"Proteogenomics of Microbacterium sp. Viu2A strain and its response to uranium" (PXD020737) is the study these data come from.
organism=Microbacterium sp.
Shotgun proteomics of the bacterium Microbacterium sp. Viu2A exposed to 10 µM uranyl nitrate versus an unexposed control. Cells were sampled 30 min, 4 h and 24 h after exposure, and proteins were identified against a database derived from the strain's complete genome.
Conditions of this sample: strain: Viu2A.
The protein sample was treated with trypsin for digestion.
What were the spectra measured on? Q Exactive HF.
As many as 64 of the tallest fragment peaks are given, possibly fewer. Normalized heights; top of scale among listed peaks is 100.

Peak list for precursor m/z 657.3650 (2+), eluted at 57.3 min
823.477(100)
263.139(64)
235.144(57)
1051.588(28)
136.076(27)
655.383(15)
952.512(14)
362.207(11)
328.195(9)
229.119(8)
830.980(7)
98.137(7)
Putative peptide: YVVEPAPGIAAAR
Probability correct: 90%
Formula: C60H96N16O17; Calculated mass: 1312.7139 Da; Intensity explained: 96%; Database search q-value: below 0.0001; Precursor neutral mass: 1312.715 Da
Peak annotations:
- 136.076: Y immonium
- 229.119: int(VE)
- 235.144: a2
- 263.139: b2
- 328.195: y7²⁺
- 362.207: b3
- 655.383: y7
- 823.477: y9
- 952.512: y10
- 1051.588: y11